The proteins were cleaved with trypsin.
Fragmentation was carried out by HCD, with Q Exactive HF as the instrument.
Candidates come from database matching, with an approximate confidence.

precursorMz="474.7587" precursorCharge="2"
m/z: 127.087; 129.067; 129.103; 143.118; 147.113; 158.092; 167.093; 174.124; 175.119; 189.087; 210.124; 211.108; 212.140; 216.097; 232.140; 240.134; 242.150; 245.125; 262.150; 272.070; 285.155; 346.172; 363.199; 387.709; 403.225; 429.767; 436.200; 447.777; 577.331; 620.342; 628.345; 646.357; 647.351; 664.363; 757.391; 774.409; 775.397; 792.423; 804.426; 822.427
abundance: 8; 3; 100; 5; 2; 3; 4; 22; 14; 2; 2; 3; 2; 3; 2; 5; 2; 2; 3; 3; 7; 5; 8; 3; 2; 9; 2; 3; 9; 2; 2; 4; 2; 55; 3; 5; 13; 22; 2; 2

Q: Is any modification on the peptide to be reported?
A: Yes, the peptide is modified: carbamidomethylation on the N-terminus.

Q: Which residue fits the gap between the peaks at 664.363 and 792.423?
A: Taking the difference yields 128.060, in agreement with glutamine (Q), residue mass 128.059.

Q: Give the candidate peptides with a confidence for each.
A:
- (cam)-VQSTITSR - 90%

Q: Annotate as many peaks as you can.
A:
129.103,a1+
158.092,y1-NH3+
175.119,y1+
189.087,internal ST
216.097,internal QS
245.125,y2-NH3+
262.150,y2+
285.155,b2+
346.172,y3-NH3+
363.199,y3+
387.709,y7-H2O++
577.331,y5+
646.357,y6-H2O+
664.363,y6+
775.397,y7-NH3+
792.423,y7+

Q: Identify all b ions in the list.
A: b2.

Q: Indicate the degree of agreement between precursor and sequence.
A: The error is -0.8 ppm relative to the theoretical m/z of 474.7591.

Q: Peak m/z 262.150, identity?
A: The ion at m/z 262.150 is y2+, corresponding to the last 2 residues (SR), charge 1+.

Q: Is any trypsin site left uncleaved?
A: Zero.